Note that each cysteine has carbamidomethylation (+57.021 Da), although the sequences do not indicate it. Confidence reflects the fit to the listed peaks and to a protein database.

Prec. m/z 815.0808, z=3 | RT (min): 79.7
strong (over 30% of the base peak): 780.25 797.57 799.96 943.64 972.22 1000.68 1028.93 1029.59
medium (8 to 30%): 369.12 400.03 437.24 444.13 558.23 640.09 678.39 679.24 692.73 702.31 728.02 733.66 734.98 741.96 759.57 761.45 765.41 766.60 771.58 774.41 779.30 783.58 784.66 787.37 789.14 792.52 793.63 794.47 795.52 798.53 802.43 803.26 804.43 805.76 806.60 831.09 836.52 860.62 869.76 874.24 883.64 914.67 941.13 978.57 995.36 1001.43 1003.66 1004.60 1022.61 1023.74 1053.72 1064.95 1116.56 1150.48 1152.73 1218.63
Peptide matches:
  [Acetyl]-ATTAGGGPGAAAGAVGAGGAAAASGLAVYR, very high
Modified residues: acetylation on the N-terminus
Molecular formula: C103H167N33O36
Error: -1.9 ppm
Share of listed intensity explained: 35%
Bonds covered: 11 of 29
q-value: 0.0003
Precursor neutral mass: 2442.221 Da
Assigned peaks: b4-H2O+ = 369.12, y3+ = 437.24, b5+ = 444.13, b7+ = 558.23, y6+ = 678.39, y6+ isotope = 679.24, b20++ = 733.66, y7+ = 765.41, y7+ isotope = 766.60, y20++ or b23-H2O++ = 831.09, y8+ = 836.52, b24++ = 883.64, y23++ = 943.64, y24++ = 972.22, y10+ = 978.57, y25++ = 1000.68, y26++ = 1028.93, y27++ = 1064.95, b15+ = 1152.73

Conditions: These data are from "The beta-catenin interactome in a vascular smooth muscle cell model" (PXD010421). The sample was taken from Rattus norvegicus. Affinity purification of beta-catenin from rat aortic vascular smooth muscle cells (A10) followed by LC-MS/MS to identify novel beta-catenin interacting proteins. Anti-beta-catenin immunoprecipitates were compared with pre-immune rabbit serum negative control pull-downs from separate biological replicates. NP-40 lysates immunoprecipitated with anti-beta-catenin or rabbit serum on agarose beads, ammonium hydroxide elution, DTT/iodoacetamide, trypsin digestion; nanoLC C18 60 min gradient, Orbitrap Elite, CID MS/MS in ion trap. Sample conditions: strain: A10 (ATCC CRL-1476); material: aortic vascular smooth muscle cells; medium: high glucose DMEM with 10% fetal bovine serum; treatment: rabbit serum control pull-down; extract: immunoprecipitate eluate. Protein cleavage by trypsin. Acquisition: CID on LTQ Orbitrap Elite. Fragment tolerance: 0.5 m/z.